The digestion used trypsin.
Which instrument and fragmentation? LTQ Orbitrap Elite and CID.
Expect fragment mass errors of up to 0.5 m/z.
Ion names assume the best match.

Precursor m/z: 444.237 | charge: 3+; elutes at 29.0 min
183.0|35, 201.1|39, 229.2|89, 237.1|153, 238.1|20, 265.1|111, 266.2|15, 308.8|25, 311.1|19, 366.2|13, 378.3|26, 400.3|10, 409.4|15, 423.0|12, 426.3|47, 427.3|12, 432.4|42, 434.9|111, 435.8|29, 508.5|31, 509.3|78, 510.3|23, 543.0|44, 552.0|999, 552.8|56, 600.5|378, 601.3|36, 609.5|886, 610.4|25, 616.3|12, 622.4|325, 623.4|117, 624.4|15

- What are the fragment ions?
  308.8 = y5^2 | 508.5 = y9^2 | 552.0 = y10^2 +S | 609.5 = y11^2 +D | 229.2 = b2 +ID | 201.1 = a2 | 600.5 = b6 or y11-18^2

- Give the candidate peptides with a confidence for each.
  IDSGNIDNINKK
Confidence: near certain
Could also be: none

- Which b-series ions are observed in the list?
  b2.

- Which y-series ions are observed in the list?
  y5, y9, y10 and y11.